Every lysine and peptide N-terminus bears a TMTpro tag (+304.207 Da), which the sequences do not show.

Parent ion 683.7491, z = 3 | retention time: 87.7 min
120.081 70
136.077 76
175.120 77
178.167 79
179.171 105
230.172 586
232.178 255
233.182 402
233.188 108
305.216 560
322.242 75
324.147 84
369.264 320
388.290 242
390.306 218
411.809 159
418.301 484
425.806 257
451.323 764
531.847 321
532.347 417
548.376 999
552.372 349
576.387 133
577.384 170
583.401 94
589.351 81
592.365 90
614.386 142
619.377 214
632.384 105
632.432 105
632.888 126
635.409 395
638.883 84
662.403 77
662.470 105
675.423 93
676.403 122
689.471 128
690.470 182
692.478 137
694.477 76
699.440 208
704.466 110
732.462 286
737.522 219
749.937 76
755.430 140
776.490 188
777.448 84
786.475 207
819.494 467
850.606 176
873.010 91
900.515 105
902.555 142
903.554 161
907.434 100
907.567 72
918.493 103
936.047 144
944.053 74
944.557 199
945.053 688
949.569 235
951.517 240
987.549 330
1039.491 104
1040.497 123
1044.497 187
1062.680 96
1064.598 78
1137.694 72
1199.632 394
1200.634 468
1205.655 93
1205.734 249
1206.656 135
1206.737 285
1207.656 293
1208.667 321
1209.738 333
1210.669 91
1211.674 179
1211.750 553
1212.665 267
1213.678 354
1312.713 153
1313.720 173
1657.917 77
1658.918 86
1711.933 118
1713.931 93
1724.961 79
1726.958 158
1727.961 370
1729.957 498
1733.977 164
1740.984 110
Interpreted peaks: 451.323 [y1], 305.216 [tag ion], 1200.634 [y8 iso1], 532.347 [b4²⁺ iso1], 1199.632 [y8], 552.372 [y2], 987.549 [y6], 531.847 [b4²⁺], 369.264 [b1²⁺], 425.806 [b2²⁺], 737.522 [b1], 699.440 [y3], 786.475 [y4], 850.606 [b2], 1313.720 [y9 iso1], 1312.713 [y9], 632.888 [b6²⁺ iso1], 632.384 [b6²⁺], 900.515 [y5], 1062.680 [b4], 120.081 [imm F]
Best hit: KLPDSNSFTK
Match confidence: 99%
Modified residues: only the fixed ones
Calculated mass: 2048.2088 Da
Intensity explained: 27%
Bonds covered: 8 of 9
Protein's organism: Mus musculus
Observed mass: 2048.225 Da

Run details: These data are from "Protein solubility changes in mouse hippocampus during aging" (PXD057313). Origin (species): Mus musculus. Recorded for this sample: run type: fraction series; material: hippocampus; fraction: 14. The sample was digested using trypsin. Tandem mass spectra were obtained on Orbitrap Exploris 480 by means of HCD fragmentation.